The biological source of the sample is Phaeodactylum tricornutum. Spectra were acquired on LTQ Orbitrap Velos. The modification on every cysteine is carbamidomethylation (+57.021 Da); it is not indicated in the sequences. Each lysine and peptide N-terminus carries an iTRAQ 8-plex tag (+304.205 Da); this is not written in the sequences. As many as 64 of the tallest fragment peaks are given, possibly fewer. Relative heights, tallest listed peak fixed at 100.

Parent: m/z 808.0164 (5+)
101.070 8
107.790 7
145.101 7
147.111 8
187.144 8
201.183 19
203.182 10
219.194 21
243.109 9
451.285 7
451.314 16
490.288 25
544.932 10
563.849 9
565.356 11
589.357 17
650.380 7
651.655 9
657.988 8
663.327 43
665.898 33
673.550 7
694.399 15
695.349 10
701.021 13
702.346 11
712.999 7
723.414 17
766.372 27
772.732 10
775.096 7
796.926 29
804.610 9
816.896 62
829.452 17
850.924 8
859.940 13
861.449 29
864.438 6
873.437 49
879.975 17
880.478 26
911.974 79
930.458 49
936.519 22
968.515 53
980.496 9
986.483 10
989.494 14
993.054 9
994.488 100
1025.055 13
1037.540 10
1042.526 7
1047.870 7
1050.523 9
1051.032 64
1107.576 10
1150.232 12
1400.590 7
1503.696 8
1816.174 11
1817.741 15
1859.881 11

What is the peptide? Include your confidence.
GAGVGGGNDEREQTLNQLLTEM[+15.9949]DGFKENK
Probability correct: 99%
Also possible: none

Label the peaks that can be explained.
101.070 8 immonium Q
107.790 7 ?
145.101 7 ?
147.111 8 ?
187.144 8 ?
201.183 19 ?
203.182 10 ?
219.194 21 ?
243.109 9 internal NQ
451.285 7 ?
451.314 16 y1
490.288 25 b3
544.932 10 ?
563.849 9 y4(2+)
565.356 11 y2
589.357 17 b4
650.380 7 ?
651.655 9 ?
657.988 8 ?
663.327 43 ?
665.898 33 y6(2+)
673.550 7 ?
694.399 15 y3
695.349 10 ?
701.021 13 ?
702.346 11 b12(2+)
712.999 7 ?
723.414 17 y7(2+)
766.372 27 b13(2+)
772.732 10 ?
775.096 7 ?
796.926 29 y8(2+)
804.610 9 parent-17(5+)
816.896 62 b14(2+)
829.452 17 y9-64(2+)
850.924 8 ?
859.940 13 ?
861.449 29 y9(2+)
864.438 6 b15-18(2+)
873.437 49 b15(2+)
879.975 17 y10-64(2+)
880.478 26 y10-64(2+) isotope
911.974 79 y10(2+)
930.458 49 b16(2+)
936.519 22 y11-64(2+)
968.515 53 y11(2+)
980.496 9 ?
986.483 10 ?
989.494 14 b9
993.054 9 y12-64(2+)
994.488 100 b17(2+)
1025.055 13 y12(2+)
1037.540 10 ?
1042.526 7 b18-17(2+)
1047.870 7 ?
1050.523 9 ?
1051.032 64 b18(2+)
1107.576 10 b19(2+)
1150.232 12 ?
1400.590 7 ?
1503.696 8 ?
1816.174 11 ?
1817.741 15 ?
1859.881 11 b16